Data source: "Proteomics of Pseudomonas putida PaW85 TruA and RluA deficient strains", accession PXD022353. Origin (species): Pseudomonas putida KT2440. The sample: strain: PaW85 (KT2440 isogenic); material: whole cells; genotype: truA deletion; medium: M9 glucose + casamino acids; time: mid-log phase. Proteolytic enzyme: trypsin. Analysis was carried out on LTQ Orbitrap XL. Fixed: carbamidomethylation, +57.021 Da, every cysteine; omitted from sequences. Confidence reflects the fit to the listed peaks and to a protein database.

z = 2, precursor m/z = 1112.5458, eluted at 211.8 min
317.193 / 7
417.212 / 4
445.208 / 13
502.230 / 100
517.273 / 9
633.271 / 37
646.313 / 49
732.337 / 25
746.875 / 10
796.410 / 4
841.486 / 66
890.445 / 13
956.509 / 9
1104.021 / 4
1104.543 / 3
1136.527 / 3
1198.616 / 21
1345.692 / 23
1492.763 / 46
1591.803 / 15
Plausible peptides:
1. (pyro)-QYAVGMVFFNQDPVKAEAAR | very high, 99%
Precursor error: -0.6 ppm
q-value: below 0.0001
Protein match: Glutamate synthase [NADPH] large chain (gltB, Q88CV4)
Species: Pseudomonas putida
Annotation: 317.193 (y3) | 417.212 (a4) | 445.208 (b4) | 502.230 (b5) | 517.273 (y5) | 633.271 (b6) | 732.337 (b7) | 746.875 (y13++) | 796.410 (y14++) | 841.486 (y8) | 890.445 (y16++) | 956.509 (y9) | 1104.021 (parent-NH3++) | 1198.616 (y11) | 1345.692 (y12) | 1492.763 (y13) | 1591.803 (y14)